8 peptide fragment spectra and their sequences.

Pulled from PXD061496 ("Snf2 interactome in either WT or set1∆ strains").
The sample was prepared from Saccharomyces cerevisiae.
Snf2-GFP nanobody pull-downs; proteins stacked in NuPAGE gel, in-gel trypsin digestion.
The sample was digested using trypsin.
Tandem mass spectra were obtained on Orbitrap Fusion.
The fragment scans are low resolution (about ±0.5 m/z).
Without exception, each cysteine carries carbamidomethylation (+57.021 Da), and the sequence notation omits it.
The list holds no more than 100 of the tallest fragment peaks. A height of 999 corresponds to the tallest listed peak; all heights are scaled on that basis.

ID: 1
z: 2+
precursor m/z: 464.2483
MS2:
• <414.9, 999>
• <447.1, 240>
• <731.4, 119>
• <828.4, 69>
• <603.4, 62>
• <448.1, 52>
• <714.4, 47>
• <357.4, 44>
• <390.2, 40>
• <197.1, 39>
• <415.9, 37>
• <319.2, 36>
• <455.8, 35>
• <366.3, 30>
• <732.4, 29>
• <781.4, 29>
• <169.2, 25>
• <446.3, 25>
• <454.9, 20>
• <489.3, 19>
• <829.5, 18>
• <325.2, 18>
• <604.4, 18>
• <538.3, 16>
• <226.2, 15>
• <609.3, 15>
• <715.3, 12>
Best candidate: VPQNVAGDK
How sure: 0.99
Measured neutral mass: 926.482 Da
Assigned peaks:
319.2 y3
390.2 y4
603.4 y6
731.4 y7
366.3 y7^2
828.4 y8
414.9 y8^2
197.1 b2
325.2 b3
538.3 b5
609.3 b6
781.4 b8
714.4 y7-17
357.4 y7-18^2
169.2 a2
604.4 y6 13C
715.3 y7-17 13C
732.4 y7 13C
829.5 y8 13C

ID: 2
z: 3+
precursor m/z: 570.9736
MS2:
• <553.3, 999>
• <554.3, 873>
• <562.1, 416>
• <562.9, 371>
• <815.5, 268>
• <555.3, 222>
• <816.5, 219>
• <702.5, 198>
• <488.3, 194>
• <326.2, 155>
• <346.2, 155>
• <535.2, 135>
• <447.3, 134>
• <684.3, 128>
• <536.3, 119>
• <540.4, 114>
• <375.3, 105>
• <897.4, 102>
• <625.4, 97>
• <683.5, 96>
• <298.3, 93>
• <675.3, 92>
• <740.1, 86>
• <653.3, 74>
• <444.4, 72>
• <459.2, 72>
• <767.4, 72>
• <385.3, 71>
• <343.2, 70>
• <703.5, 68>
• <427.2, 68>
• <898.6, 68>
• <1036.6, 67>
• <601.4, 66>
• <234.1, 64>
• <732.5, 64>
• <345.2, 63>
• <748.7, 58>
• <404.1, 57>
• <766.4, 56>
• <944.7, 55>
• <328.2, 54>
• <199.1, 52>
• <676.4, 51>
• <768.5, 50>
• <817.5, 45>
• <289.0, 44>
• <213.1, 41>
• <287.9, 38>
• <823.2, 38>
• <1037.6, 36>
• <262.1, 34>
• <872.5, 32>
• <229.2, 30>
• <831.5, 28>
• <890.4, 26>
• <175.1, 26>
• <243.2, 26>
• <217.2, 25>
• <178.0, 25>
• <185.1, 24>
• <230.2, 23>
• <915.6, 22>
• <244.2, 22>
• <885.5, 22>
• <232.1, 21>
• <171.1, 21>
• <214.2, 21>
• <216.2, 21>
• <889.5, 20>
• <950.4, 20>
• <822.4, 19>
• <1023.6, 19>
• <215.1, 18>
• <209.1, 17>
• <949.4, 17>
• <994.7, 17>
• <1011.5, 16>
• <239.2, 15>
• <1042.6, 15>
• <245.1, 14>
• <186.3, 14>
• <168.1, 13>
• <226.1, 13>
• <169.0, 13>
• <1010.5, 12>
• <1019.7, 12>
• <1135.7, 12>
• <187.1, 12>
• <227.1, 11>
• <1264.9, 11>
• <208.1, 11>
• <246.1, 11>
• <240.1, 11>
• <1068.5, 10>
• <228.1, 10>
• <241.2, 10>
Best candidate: VVEALLTYFVETGNR
How sure: 0.90
Measured neutral mass: 1709.899 Da
Assigned peaks:
175.1 y1
346.2 y3
447.3 y4
675.3 y6
199.1 b2
625.4 b6
889.5 b8
1036.6 b9
171.1 a2
535.2 y9-17^2 or y9-18^2
683.5 b12^2 or y12-18^2
676.4 y6 13C
1037.6 b9 13C

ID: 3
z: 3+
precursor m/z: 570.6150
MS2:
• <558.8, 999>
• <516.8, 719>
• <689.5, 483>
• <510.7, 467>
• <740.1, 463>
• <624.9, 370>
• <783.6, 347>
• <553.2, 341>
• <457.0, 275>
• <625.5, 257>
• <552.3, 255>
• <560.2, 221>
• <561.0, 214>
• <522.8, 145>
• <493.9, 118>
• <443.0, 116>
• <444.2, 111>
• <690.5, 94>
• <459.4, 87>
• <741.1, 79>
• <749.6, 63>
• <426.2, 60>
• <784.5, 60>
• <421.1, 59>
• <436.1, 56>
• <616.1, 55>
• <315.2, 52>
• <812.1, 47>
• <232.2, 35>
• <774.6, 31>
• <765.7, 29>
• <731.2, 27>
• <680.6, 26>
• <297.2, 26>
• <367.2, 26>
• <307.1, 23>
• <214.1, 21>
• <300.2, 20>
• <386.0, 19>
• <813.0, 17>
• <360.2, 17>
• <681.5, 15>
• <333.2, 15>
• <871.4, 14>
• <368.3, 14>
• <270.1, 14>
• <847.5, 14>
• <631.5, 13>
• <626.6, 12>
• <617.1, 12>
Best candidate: SGSTEETTANTGTIGKR
How sure: 0.99
Measured neutral mass: 1708.823 Da
Assigned peaks:
459.4 y9^2
624.9 y12^2
689.5 y13^2
740.1 y14^2
493.9 y14^3
783.6 y15^2
522.8 y15^3
812.1 y16^2
232.2 b3
774.6 y15-18^2
214.1 b3-18
315.2 b4-18
560.2 y11^2 or b12-18^2

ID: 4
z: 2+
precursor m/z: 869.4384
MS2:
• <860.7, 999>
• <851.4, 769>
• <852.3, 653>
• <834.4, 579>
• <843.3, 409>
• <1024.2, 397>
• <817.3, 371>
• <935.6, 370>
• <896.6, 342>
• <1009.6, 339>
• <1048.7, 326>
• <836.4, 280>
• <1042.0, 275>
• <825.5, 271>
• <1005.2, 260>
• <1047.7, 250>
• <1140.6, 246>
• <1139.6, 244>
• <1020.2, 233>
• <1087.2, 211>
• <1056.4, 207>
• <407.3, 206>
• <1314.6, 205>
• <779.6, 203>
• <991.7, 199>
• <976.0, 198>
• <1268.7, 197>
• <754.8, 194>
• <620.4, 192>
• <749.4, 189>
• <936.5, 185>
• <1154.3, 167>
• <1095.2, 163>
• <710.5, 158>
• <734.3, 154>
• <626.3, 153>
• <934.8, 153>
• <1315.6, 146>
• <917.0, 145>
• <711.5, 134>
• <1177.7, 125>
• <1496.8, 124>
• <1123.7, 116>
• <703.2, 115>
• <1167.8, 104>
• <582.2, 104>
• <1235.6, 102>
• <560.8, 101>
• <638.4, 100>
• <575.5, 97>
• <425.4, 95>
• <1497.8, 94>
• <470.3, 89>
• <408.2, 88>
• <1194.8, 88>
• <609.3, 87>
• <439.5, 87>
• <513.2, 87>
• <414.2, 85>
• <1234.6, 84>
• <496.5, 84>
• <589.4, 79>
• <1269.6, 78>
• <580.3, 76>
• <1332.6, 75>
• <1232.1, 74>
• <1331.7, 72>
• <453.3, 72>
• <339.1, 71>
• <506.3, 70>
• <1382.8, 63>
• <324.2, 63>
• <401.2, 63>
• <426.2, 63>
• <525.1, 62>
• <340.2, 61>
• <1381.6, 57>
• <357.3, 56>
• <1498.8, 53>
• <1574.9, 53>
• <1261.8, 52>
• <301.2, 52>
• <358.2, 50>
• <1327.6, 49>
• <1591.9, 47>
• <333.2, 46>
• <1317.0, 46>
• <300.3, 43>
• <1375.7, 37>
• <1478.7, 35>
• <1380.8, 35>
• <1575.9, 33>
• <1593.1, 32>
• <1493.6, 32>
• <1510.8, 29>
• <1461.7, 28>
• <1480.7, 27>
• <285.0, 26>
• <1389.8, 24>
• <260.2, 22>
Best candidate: QIDLENEFENVFIK
How sure: 0.99
Measured neutral mass: 1736.862 Da
Assigned peaks:
260.2 y2
407.3 y3
506.3 y4
620.4 y5
749.4 y6
896.6 y7
513.2 y8^2
1139.6 y9
1268.7 y10
1381.6 y11
1496.8 y12
357.3 b3
470.3 b4
1331.7 b11
339.1 b3-18
453.3 b4-17
582.2 b5-17
825.5 b7-17
1314.6 b11-17
1461.7 b12-17
1574.9 b13-17
860.7 p-18^2
1269.6 y10 13C
1315.6 b11-17 13C
1332.6 b11 13C
1497.8 y12 13C
1575.9 b13-17 13C

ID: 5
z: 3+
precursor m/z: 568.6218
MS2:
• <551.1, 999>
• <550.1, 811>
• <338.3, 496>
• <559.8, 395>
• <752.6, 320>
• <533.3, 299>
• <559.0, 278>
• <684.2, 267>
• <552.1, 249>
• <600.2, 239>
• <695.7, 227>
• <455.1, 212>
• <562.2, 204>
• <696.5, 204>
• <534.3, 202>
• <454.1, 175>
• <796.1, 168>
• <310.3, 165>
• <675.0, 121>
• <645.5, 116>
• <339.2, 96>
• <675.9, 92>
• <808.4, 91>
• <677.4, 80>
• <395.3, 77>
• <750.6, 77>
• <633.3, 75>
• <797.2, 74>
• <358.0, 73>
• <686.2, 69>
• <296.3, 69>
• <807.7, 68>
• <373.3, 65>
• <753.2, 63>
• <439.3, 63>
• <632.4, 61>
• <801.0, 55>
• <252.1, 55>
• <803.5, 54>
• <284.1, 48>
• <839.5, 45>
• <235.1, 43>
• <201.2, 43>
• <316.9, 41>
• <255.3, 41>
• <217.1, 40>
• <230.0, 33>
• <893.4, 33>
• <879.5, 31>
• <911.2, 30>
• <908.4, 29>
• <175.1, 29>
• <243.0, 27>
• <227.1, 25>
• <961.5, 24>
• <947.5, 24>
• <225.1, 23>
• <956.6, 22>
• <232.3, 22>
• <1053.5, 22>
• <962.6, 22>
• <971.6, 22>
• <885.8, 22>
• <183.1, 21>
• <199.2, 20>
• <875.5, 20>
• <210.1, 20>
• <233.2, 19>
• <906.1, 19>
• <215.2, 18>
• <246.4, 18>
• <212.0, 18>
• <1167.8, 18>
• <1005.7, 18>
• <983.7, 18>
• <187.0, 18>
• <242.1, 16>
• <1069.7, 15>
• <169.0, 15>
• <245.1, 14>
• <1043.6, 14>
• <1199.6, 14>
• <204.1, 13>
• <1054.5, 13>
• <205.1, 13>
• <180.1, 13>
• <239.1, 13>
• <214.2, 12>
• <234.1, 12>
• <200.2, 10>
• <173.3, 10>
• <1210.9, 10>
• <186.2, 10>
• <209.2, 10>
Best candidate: LSLTLNTHYHADYR
How sure: 0.99
Measured neutral mass: 1702.844 Da
Assigned peaks:
175.1 y1
338.3 y2
227.1 y3^2
961.5 y7
645.5 y10^2
695.7 y11^2
752.6 y12^2
796.1 y13^2
201.2 b2
684.2 b12^2
183.1 b2-18
296.3 b3-18
675.0 b12-18^2

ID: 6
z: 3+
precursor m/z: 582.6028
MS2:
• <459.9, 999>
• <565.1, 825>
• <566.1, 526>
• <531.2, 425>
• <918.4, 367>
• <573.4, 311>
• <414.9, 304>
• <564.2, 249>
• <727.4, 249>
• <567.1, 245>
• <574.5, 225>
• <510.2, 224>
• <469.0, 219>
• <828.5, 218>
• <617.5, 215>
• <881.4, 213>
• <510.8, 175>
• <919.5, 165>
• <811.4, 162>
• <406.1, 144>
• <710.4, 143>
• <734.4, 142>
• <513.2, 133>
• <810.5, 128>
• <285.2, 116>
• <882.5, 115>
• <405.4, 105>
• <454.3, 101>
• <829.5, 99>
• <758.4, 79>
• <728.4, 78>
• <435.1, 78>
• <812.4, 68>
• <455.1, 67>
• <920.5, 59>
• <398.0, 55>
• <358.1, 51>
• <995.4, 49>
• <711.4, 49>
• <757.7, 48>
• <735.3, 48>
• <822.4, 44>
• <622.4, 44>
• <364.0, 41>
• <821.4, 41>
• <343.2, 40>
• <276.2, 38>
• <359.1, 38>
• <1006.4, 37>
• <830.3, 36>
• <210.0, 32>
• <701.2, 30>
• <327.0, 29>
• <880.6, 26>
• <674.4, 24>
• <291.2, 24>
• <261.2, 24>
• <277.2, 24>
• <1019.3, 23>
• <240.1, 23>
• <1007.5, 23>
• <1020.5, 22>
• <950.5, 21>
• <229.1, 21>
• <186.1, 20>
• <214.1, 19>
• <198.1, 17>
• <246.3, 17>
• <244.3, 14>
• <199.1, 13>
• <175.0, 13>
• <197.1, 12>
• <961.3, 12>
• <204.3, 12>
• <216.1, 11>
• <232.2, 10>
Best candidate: VNNNATLTPNDSNDEK
How sure: 0.90
Measured neutral mass: 1744.787 Da
Assigned peaks:
276.2 y2
821.4 y7
918.4 y8
459.9 y8^2
1019.3 y9
510.2 y9^2
617.5 y11^2
214.1 b2
513.2 b5
727.4 b7
828.5 b8
414.9 b8^2
810.5 b8-18
454.3 b9-18^2
728.4 b7 13C
829.5 b8 13C
919.5 y8 13C

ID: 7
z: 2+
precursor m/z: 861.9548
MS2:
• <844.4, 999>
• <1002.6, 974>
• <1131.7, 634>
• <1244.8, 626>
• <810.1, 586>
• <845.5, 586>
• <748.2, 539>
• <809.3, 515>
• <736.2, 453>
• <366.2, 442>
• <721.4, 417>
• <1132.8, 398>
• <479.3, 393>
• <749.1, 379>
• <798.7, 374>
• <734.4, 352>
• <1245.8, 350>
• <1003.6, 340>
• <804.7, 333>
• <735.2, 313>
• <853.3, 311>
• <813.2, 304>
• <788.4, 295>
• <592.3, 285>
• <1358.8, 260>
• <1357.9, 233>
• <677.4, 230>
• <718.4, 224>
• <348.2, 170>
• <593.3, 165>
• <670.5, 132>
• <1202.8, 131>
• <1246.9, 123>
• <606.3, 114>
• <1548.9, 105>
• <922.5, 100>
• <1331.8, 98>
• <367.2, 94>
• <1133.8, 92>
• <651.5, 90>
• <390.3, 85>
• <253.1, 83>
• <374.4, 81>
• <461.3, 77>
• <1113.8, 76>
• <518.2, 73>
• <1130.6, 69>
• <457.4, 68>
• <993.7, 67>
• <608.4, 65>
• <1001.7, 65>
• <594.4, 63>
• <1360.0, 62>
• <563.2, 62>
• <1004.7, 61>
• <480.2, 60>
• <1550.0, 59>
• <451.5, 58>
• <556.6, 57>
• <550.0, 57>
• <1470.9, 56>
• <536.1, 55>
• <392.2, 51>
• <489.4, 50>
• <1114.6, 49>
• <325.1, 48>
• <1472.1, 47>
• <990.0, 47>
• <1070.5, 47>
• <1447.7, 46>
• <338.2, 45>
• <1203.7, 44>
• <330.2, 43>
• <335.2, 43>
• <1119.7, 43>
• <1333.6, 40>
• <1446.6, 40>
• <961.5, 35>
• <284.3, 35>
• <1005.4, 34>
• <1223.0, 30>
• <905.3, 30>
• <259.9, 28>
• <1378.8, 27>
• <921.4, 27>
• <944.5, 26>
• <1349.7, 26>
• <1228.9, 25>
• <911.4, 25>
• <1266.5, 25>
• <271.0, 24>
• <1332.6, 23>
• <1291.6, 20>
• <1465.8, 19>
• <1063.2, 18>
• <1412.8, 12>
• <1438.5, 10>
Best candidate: DHLIIEPEEEKSKR
How sure: 0.99
Measured neutral mass: 1721.895 Da
Assigned peaks:
390.3 y3
518.2 y4
1002.6 y8
1131.7 y9
1244.8 y10
1357.9 y11
1470.9 y12
736.2 y12^2
804.7 y13^2
253.1 b2
366.2 b3
479.3 b4
592.3 b5
721.4 b6
1333.6 b11
1548.9 b13
670.5 y11-18^2
348.2 b3-18
461.3 b4-18
338.2 a3
451.5 a4
853.3 p-18^2
367.2 b3 13C
480.2 b4 13C
1003.6 y8 13C
1132.8 y9 13C
1245.8 y10 13C
1550.0 b13 13C

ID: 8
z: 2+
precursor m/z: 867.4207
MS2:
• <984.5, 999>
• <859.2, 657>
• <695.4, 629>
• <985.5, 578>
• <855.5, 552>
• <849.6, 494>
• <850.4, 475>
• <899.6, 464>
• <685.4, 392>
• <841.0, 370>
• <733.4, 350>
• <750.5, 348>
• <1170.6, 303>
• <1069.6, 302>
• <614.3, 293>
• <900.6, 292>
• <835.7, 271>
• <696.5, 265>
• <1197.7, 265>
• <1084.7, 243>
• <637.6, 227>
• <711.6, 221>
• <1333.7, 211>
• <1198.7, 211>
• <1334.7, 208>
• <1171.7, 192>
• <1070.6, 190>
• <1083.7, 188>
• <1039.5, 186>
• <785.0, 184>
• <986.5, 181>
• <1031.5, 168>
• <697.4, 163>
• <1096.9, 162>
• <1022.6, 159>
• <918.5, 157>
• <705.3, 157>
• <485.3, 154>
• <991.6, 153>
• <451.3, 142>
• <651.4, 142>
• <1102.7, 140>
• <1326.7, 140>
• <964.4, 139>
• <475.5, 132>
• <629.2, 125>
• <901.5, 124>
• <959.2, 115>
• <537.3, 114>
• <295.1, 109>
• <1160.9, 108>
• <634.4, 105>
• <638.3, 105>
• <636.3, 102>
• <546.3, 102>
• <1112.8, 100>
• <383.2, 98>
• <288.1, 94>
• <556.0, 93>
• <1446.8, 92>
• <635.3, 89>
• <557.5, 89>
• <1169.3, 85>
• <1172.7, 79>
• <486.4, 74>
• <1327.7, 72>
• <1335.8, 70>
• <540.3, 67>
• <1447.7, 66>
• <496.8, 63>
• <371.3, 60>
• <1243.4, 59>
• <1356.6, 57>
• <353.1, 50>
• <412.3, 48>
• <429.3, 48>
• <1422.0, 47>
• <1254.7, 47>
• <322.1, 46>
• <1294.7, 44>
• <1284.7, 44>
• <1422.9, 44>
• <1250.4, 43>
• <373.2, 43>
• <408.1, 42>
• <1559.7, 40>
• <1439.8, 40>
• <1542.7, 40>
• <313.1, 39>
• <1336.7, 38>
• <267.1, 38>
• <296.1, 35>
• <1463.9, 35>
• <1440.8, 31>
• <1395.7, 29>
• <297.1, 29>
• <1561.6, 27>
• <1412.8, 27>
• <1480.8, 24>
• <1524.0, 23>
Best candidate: FFLENVECPFYLR
How sure: 0.99
Measured neutral mass: 1732.827 Da
Assigned peaks:
288.1 y2
451.3 y3
695.4 y5
855.5 y6
984.5 y7
1083.7 y8
1197.7 y9
1326.7 y10
1439.8 y11
295.1 b2
537.3 b4
651.4 b5
750.5 b6
1039.5 b8
1446.8 b11
1559.7 b12
711.6 y11-18^2
634.4 b5-17
733.4 b6-17
1542.7 b12-17
267.1 a2
696.5 y5 13C
985.5 y7 13C
1198.7 y9 13C
1327.7 y10 13C
1440.8 y11 13C
1447.7 b11 13C